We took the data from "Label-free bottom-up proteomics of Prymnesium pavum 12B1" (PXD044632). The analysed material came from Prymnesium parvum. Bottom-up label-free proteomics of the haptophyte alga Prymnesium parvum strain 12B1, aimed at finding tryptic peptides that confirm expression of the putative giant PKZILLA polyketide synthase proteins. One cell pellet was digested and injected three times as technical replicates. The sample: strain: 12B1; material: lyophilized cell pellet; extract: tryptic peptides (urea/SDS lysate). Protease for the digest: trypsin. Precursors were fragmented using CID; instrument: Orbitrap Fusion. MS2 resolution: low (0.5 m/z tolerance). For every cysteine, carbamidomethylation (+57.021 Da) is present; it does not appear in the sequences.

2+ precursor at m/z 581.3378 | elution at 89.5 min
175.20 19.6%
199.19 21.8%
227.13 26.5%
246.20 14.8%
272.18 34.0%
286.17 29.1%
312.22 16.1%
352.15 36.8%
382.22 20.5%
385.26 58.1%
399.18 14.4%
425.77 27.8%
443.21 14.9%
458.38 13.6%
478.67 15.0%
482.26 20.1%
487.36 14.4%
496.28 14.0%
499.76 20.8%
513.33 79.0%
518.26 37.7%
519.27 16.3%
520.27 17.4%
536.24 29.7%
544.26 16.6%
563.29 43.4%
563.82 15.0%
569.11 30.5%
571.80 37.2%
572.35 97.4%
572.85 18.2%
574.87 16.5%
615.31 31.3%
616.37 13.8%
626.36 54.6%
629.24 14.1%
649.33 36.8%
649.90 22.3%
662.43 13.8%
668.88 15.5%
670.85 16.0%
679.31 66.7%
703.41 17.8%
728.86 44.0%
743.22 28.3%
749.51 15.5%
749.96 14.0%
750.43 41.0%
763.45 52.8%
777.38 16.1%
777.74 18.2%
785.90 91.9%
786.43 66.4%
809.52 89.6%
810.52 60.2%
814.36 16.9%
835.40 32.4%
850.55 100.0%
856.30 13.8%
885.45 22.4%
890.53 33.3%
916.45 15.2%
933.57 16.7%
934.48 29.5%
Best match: (fo)-VALSHLQLPR (prob. 0.85) / another sequence or form (prob. 0.15)
Formula: C52H88N16O14
Mass error: -4.8 ppm
Bonds covered: 8 of 9
Source protein: Acetyl-CoA carboxylase (AB1Y20_014521, A0AB34IBJ9)
Species: Prymnesium parvum
Stretches of unproven order: V1-A2
Assigned peaks:
  175.20 y1
  199.19 b2
  272.18 y2
  312.22 b3
  382.22 y6^2 or b4-17
  385.26 y3
  399.18 b4
  425.77 y7^2
  482.26 y8^2
  496.28 y4-17
  513.33 y4
  518.26 b5-18 or y9^2
  536.24 b5
  572.35 parent-18^2
  626.36 y5
  649.33 b6
  763.45 y6
  777.38 b7
  850.55 y7
  890.53 b8